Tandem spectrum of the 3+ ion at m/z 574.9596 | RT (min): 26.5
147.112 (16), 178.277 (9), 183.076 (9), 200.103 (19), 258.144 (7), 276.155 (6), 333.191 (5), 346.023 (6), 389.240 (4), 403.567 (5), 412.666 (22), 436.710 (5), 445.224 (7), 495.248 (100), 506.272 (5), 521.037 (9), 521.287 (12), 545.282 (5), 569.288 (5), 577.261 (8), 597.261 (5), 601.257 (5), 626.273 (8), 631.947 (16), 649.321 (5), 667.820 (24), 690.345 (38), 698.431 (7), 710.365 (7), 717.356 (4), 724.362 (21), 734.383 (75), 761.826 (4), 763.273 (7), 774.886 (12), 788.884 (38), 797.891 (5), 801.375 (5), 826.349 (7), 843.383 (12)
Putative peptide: RSVYIDARDEELEK, good, 90%
Theoretical neutral mass: 1721.8584 Da; Precursor error: -0.8 ppm; Explained intensity: 56%; Cleavages seen: 5 of 13; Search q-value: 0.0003; Measured neutral mass: 1721.857 Da; Order not shown by the fragments: R1-Y4, I5-D6, A7-E11
Peak labels: 147.112: y1, 276.155: y2, 389.240: y3, 495.248: y8 2+, 506.272: b4, 734.383: b6, 667.820: b11 2+, 724.362: b12 2+, 788.884: b13 2+, 258.144: y2-H2O, 774.886: y13-H2O 2+, 717.356: b6-NH3, 569.288: precursor-NH3 3+

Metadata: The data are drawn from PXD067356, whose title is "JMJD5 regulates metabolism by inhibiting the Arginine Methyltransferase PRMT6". Species listed for the study: Homo sapiens and Mus musculus. Experimental condition: genotype: JMJD5 wild type. Enzyme: trypsin. Instrument and fragmentation method: Orbitrap Fusion Lumos, HCD.